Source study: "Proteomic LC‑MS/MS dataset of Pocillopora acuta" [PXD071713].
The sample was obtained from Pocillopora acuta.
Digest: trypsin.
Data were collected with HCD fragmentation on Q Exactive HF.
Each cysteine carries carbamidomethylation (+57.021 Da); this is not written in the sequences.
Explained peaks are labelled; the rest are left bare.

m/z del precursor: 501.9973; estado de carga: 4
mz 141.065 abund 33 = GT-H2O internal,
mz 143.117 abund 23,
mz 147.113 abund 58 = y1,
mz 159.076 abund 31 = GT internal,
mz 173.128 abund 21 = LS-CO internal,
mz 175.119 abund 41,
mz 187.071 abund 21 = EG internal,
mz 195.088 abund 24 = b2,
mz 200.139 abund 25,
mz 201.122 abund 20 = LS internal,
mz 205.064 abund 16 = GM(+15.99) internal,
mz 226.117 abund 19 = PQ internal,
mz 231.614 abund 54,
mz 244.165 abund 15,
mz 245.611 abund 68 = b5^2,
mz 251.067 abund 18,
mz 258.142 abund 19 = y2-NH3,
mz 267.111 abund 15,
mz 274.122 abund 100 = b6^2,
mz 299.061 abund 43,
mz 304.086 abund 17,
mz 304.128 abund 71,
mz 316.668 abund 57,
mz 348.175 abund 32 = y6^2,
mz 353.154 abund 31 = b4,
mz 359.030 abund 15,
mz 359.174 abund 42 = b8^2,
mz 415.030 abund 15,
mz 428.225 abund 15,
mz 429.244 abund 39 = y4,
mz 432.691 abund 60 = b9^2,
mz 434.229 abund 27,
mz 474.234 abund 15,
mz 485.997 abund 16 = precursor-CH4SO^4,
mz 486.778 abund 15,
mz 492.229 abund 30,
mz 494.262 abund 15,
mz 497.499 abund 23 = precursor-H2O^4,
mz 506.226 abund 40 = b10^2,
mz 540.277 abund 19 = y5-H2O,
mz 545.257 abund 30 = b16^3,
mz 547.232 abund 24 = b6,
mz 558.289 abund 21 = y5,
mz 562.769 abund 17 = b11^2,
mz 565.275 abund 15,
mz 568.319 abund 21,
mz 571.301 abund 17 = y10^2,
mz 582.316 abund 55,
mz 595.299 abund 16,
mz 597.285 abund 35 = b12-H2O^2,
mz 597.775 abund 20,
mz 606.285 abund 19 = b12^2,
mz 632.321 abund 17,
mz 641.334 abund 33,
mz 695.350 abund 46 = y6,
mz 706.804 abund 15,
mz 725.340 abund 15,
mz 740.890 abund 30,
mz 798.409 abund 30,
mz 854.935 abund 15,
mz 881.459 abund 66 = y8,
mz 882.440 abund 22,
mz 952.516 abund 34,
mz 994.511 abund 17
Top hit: HGTGHGIGM(+15.99)FLSVHEGPQK, probability 99%
Formula: C87H133N27O26S; Precursor error: -1.7 ppm; Explained intensity: 53%; From protein: Uncharacterized protein (PMEA_00000450, A0AAU9VQF5); Protein positions: 511-529; Residues whose order the peaks leave open: H1-G2, T3-G4, I7-G8, P17-Q18